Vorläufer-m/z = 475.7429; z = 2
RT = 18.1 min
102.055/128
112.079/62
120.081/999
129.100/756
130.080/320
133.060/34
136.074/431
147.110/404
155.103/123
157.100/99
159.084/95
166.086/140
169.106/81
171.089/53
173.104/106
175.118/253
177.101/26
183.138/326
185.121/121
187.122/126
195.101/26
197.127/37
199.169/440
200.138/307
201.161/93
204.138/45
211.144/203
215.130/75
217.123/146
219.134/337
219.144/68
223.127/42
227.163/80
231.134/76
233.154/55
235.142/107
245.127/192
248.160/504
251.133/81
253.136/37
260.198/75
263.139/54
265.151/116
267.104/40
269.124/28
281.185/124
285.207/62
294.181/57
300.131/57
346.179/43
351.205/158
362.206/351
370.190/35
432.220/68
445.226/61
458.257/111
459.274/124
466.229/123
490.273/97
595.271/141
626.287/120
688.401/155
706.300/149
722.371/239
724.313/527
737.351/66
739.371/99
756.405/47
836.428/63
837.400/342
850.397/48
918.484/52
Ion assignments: 147.110 = y1, 294.181 = y2, 351.205 = y3, 466.229 = y4, 595.271 = y5, 724.313 = y6, 837.400 = y7, 706.300 = y6-H2O, 102.055 = imm. E, 120.081 = imm. F
Ranked matches:
1. LLEEN[Deamidated]GFK | 50%
2. LLEEGFDK | 50%
Observed mass: 949.471 Da

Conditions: Enzyme used for proteolysis: trypsin.